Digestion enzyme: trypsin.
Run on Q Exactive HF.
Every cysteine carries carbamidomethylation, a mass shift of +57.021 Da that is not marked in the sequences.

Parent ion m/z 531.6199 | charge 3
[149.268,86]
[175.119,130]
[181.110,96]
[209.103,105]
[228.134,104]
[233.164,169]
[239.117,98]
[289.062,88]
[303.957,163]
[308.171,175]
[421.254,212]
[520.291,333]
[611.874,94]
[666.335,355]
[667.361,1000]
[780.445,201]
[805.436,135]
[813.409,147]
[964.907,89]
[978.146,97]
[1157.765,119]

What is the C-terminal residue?
R (arginine).

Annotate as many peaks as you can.
175.119 y1, 520.291 y4, 667.361 y5, 780.445 y6, 209.103 b2, 308.171 b3, 421.254 b4, 666.335 b6, 813.409 b7, 181.110 a2

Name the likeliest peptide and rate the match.
HAVLMNFLFTMLR 0.99